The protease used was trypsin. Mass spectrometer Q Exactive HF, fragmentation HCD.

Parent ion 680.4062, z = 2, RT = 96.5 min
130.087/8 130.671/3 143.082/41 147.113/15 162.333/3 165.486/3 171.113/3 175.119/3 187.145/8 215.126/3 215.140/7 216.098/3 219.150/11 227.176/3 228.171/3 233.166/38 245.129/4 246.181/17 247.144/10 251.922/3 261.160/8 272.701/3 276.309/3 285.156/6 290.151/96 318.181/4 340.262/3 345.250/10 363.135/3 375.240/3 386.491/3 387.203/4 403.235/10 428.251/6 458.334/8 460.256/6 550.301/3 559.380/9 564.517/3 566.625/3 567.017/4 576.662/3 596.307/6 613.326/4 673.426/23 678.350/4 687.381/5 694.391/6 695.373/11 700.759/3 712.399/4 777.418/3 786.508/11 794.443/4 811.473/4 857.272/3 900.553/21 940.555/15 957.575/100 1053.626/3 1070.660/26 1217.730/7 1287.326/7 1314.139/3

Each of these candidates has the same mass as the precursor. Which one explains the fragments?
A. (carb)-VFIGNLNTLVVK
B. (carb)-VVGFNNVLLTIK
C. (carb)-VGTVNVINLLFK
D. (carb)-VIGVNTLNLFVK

Option A: (carb)-VFIGNLNTLVVK. The number of matched b and y ions is 16 for A, 3 for B, 4 for C and 4 for D.

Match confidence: probable, 90%
Annotation: 147.113: y1+ +K; 246.181: y2+ +V; 345.250: y3+ +V; 458.334: y4+ +L; 559.380: y5+ +T; 673.426: y6+ +N; 786.508: y7+ +L; 900.553: y8+ +N; 957.575: y9+ +G; 1070.660: y10+ +I; 1217.730: y11+ +F; 143.082: b1+ +(carb)-V; 290.151: b2+ +F; 403.235: b3+ +I; 460.256: b4+ +G; 687.381: b6+ +NL; 130.087: y1-NH3+; 228.171: y2-H2O+; 940.555: y9-NH3+; 1053.626: y10-NH3+; 375.240: a3+; 171.113: internal IG; 187.145: internal TL-CO; 215.140: internal TL; 216.098: internal NT; 233.166: internal FI-CO; 261.160: internal FI; 285.156: internal IGN; 318.181: internal FIG; 428.251: internal NTLV